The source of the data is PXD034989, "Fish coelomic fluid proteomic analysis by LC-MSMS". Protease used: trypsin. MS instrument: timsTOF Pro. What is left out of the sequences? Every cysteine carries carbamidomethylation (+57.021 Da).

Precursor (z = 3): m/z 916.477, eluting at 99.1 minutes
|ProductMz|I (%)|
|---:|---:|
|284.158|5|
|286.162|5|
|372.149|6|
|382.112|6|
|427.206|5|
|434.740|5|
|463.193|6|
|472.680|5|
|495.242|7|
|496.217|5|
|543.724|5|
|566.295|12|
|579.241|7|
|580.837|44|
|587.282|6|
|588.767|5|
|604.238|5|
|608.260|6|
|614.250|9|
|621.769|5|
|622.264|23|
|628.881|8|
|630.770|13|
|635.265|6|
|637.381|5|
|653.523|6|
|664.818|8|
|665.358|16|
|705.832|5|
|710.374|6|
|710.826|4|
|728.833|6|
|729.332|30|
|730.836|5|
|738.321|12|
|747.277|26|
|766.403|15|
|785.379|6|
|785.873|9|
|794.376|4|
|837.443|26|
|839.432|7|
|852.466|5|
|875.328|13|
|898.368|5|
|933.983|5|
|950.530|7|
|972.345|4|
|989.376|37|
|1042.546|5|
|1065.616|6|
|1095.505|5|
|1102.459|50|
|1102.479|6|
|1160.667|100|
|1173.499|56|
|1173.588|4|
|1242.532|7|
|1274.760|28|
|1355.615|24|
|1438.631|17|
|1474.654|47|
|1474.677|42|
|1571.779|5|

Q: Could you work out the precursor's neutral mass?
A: The expression (m/z − 1.00728) × 3 evaluates to 2746.409 Da.

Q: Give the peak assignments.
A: y4 = 566.295, y5 +V = 665.358, y6 +T = 766.403, y7 +A = 837.443, y8 +I = 950.530, y10 +PL = 1160.667, y10 2+ = 580.837, y11 2+ +L = 637.381, b7 = 747.277, b8 +Q = 875.328, b9 +N = 989.376, b10 +L = 1102.459, b11 +A = 1173.499, b14 +SIT = 1474.677, b9-NH3 = 972.345, b12-H2O = 1242.532, b13-H2O = 1355.615, internal EQN = 372.149

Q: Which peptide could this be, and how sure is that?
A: M(+15.99)PGGCVEQNLASITLPLIATVYLDR, probability 95%

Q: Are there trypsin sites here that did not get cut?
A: Missed cleavages: none.